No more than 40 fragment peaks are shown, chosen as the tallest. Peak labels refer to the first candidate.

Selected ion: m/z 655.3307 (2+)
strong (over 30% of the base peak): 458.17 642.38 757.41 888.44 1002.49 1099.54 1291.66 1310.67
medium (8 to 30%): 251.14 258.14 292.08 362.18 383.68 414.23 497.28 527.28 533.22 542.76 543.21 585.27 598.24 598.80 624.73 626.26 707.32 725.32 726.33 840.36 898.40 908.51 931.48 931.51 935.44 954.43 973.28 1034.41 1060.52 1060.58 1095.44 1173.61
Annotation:
ion	m/z
y6+	642.38
y7+	757.41
y8+	888.44
y9+	1002.49
y10+	1099.54
y2-H2O+	258.14
internal PNMD	458.17
internal PNMDPA	626.26
Hits:
  [Gln->pyro-Glu]-QVPNMDPAVVEK (confidence 90%)
Chemical formula: C57H92N14O19S | Share of listed intensity explained: 41% | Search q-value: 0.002 | Measured neutral mass: 1308.647 Da | Residues the ladder does not order: Q1-V2, P7-K12

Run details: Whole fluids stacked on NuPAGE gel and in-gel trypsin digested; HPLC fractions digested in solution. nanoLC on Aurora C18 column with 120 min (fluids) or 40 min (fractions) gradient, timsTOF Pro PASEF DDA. Proteins were cut into peptides with trypsin. The experiment used timsTOF Pro as its mass spectrometer.